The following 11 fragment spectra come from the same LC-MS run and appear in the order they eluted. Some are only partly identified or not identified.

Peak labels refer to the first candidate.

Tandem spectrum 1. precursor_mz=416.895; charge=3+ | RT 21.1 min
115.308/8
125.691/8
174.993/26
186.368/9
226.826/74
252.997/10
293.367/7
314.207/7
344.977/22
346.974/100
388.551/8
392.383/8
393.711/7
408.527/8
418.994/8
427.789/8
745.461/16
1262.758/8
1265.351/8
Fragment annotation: none
Top hit: unidentified

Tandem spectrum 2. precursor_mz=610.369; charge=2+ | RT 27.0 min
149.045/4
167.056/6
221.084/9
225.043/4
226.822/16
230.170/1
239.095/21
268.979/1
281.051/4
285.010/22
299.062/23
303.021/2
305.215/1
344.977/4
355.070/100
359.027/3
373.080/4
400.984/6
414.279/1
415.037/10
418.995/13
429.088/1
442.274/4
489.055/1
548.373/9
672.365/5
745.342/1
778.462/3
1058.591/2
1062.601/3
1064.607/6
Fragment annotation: none
Top hit: unknown

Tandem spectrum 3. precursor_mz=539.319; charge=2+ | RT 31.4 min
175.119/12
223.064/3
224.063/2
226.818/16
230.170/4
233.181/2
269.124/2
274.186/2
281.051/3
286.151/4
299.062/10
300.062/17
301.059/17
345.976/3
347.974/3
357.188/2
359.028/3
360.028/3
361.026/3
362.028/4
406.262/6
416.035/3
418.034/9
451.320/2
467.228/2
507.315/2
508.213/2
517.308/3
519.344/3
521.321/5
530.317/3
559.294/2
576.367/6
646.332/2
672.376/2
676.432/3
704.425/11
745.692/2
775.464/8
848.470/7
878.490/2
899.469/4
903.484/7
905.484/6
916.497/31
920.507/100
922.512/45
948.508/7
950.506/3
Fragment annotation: y1 175.119, y5 559.294, y6 672.376, b1 406.262, b2 519.344, b3 576.367, b4 704.425, b5 775.464, y2-17 286.151, y3-17 357.188, a4 676.432, precursor-18^2 530.317
Top hit: [+304.2071]-TLGQAQR (high, 90%)
Modified residues: a TMTpro tag on the N-terminus

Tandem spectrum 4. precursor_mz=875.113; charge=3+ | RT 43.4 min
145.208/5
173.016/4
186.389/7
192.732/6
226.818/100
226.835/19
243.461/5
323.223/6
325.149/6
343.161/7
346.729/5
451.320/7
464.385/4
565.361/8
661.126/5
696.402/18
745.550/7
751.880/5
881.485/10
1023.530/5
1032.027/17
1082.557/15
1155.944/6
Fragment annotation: none
Top hit: unassigned

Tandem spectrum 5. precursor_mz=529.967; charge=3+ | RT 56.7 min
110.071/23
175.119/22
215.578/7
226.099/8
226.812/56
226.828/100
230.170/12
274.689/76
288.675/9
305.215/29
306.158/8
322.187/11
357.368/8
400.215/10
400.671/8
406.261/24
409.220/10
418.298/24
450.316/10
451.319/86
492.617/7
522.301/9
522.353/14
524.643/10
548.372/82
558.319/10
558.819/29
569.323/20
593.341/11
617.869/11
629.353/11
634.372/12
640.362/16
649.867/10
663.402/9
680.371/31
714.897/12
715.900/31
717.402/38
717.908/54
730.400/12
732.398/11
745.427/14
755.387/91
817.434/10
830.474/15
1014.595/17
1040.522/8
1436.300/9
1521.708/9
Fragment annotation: y1 451.319, y2 548.372, y2^2 274.689, y3 663.402, b1 406.261, b2 569.323, b3 640.362, b4 755.387, b7 1040.522, cleaved tag 305.215
Top hit: [+304.2071]-TYADLGDPK[+304.2071] (high, 95%)
Modified residues: a TMTpro tag on the N-terminus and a TMTpro tag on K9

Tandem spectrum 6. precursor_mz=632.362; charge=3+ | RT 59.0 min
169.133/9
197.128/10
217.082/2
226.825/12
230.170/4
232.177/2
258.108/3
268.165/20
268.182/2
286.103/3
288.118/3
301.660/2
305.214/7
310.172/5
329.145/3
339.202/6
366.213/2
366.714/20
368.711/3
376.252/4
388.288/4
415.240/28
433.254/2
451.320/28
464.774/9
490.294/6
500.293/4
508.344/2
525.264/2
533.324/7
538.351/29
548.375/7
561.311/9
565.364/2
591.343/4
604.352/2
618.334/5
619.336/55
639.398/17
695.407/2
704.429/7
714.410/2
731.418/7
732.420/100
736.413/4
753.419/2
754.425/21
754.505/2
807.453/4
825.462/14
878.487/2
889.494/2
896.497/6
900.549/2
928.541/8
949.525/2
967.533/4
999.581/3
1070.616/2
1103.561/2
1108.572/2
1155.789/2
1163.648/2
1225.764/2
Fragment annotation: y1 451.320, y2 565.364, y5 896.497, y6 967.533, y8 1163.648, b4 732.420, b6 928.541, b7 999.581, y5-18 878.487, y6-18 949.525, y11-18^2 736.413, b3-17 618.334, b4-18 714.410, a4 704.429, a6 900.549, PVA internal 268.165, cleaved tag 305.214
Top hit: [+304.2071]-TQTPPVATTENK[+304.2071] (low, 55%); else [+304.2071]-TQTPPAVTTENK[+304.2071] (very low, 15%)
Two adjacent residues could be the other way round.

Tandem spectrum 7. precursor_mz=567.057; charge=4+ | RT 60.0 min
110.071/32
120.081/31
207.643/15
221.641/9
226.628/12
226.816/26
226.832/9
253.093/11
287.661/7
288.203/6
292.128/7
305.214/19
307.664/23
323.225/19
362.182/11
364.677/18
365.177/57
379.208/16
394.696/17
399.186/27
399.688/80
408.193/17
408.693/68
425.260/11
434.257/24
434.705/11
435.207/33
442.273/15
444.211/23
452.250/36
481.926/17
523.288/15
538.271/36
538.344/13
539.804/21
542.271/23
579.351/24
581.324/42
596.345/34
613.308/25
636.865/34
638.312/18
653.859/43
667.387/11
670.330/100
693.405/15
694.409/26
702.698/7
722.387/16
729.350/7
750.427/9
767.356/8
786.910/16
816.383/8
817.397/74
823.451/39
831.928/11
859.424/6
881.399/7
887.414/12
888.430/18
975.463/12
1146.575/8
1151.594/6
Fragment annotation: none
Top hit: unknown

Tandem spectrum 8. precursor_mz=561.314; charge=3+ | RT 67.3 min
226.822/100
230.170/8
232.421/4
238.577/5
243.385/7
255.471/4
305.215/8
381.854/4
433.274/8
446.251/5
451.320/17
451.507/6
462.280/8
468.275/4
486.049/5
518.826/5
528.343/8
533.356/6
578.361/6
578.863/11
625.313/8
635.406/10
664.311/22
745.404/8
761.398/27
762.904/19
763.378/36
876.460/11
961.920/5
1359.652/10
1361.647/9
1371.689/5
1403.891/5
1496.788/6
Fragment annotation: none
Top hit: unassigned

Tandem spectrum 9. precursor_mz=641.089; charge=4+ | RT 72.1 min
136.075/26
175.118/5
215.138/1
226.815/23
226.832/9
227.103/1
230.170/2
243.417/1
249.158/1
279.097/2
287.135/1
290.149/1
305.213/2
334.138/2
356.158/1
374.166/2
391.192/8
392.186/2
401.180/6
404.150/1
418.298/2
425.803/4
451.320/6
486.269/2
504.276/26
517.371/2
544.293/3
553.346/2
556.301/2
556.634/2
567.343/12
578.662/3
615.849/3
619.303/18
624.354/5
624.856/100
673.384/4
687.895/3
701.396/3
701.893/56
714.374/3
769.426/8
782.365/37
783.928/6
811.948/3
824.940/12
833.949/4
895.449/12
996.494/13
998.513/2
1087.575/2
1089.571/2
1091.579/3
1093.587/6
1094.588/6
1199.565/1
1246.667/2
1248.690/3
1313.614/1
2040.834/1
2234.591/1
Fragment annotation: none
Top hit: not identified

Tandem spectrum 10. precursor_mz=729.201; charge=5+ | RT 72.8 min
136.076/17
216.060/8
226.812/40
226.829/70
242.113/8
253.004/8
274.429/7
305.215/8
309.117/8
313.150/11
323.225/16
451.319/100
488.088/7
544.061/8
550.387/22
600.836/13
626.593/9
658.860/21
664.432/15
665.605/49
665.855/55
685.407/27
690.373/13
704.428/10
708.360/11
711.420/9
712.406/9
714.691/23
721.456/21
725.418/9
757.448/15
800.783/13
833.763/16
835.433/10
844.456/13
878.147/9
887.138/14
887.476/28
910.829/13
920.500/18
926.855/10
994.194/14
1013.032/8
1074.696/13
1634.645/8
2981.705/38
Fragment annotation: none
Top hit: no reliable match

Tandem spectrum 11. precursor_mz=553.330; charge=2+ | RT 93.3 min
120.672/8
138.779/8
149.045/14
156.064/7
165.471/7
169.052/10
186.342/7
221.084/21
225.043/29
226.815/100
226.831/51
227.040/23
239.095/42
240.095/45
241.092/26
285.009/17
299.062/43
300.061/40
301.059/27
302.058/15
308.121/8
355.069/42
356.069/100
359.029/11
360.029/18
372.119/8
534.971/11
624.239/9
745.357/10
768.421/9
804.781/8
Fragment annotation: none
Top hit: no reliable match

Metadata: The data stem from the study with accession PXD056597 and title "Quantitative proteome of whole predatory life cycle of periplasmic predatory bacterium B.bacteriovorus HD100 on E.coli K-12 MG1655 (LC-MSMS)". organism=Bdellovibrio bacteriovorus HD100. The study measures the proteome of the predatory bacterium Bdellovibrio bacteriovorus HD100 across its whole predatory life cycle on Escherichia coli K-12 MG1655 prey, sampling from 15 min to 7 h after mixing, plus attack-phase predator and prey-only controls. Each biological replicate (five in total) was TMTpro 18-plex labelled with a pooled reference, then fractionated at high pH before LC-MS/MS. For digestion, trypsin was used. Acquisition was done on Orbitrap Fusion Lumos.